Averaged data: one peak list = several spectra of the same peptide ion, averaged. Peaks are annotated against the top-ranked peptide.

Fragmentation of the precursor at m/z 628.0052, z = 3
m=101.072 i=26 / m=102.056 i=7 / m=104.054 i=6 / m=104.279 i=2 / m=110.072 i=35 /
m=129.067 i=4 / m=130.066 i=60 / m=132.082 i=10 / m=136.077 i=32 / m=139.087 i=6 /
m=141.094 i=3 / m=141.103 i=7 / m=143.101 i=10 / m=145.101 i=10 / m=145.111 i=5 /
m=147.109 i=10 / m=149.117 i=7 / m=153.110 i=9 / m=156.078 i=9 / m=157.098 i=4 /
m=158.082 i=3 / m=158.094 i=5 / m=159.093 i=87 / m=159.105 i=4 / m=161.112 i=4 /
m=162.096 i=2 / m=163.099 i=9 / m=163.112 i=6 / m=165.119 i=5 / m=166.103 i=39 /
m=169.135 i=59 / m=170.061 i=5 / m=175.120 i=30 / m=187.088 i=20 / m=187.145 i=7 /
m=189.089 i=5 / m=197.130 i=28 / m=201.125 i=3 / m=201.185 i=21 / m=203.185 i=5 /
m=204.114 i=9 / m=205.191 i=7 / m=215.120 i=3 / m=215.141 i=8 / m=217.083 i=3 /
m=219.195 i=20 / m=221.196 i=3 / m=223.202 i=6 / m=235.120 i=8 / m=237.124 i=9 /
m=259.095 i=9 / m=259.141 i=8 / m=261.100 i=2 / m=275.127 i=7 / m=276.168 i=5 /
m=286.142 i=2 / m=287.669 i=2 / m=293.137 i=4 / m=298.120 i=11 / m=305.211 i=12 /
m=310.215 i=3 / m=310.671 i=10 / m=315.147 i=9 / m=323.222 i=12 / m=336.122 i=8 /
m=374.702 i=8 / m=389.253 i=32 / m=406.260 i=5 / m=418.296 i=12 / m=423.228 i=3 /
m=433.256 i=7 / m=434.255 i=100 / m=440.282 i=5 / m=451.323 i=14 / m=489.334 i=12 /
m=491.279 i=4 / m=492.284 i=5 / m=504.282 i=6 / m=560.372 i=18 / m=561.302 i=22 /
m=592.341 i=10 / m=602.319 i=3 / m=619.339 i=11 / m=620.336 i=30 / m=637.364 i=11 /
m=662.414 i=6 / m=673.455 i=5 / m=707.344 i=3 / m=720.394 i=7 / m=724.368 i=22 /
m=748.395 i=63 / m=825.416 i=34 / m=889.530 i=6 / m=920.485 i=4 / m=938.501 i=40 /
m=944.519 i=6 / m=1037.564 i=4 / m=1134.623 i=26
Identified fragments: b1 = 434.255, imm(W) = 159.093, b3 = 748.395, int(PV-CO) = 169.135, y8 = 938.501, y7 = 825.416, imm(Y) = 136.077, y3 = 389.253, y1 = 175.120, b2 = 620.336, int(PV) = 197.130, imm(Q) = 101.072, y10 = 1134.623, y5 = 561.302, y6 = 724.368, tag ion = 305.211, a2 = 592.341, int(WQ) = 315.147, y2-NH3 = 259.141, int(LT) = 215.141, int(YGD) = 336.122, int(LT-CO) = 187.145, imm(E) = 102.056, y4 = 504.282, b5 = 944.519, y1-NH3 = 158.094, a1 = 406.260, y2 = 276.168, y9 = 1037.564, y8-H2O = 920.485, int(PVL) = 310.215, y6-NH3 = 707.344, int(GDL) = 286.142
Shortlist:
- [iTRAQ8plex]-EWQPVLTYGDLTR (near certain, 99%)
Formula: C79[13C]7H132N21[15N]O25
Calculated monoisotopic mass: 1880.9939 Da
Protein: UDP-N-acetylenolpyruvoylglucosamine reductase (murB, P08373)
Protein positions: 183-195
Order not fixed by the main ion series: none

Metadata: The biological source of the sample is Escherichia coli. Fragmentation | HCD.